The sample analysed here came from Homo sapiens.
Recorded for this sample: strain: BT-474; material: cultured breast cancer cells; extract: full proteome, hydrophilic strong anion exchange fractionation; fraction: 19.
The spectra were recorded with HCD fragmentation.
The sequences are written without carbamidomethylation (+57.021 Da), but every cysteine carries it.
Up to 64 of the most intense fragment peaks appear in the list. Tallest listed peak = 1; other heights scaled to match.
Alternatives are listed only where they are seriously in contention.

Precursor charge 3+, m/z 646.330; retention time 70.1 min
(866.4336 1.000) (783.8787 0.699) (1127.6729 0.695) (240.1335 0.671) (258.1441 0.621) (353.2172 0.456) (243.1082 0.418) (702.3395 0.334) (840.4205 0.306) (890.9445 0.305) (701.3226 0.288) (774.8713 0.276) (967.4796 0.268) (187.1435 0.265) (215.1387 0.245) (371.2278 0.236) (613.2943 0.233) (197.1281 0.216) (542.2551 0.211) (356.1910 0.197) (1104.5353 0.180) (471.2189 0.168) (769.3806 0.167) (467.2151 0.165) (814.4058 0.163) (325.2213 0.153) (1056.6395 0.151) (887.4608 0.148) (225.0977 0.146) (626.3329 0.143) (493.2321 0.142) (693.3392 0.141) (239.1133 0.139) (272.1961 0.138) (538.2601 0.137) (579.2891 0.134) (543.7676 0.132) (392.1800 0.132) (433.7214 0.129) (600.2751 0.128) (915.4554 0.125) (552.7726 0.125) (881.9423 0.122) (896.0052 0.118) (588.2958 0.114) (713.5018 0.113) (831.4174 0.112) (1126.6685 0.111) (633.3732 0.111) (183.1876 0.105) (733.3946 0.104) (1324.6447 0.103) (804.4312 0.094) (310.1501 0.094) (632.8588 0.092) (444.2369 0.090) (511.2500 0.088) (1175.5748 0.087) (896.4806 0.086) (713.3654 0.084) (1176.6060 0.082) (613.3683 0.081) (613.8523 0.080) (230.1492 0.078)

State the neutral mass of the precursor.
By the relation M = (m/z − 1.00728) × 3, M is 1935.968 Da.

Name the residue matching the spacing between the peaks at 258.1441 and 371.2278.
The difference is 113.0837, which corresponds to leucine or isoleucine (L/I), residue mass 113.0841.

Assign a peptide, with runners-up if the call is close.
1) [+43.0058]-LTLYDIAHTPGVAADLSH (prob. 99%)

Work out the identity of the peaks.
866.43 is y9+; 783.88 is y15++; 240.13 is b2-H2O+; 258.14 is b2+; 353.22 is b3-H2O+; 243.11 is y2+; 840.42 is y16++; 890.94 is y17++; 774.87 is y15-H2O++; 967.48 is y10+; 187.14 is TL-CO internal; 215.14 is TL internal; 371.23 is b3+; 613.29 is y6+; 197.13 is TL-H2O internal; 542.26 is y5+; 356.19 is y3+; 1104.54 is y11+; 471.22 is y4+; 769.38 is y8+; 225.10 is y2-H2O+; 693.34 is y14-H2O++; 239.11 is HT internal; 579.29 is y12-H2O++; 543.77 is y11-H2O++; 392.18 is LYD internal; 433.72 is y9++; 552.77 is y11++; 881.94 is y17-H2O++; 588.30 is y12++; 831.42 is y16-H2O++; 310.15 is AHT internal; 511.25 is PGVAAD internal; 1175.57 is y12+; 230.15 is a2+

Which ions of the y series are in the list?
y2, y3, y4, y5, y6, y8, y9, y10, y11, y12, y15, y16 and y17.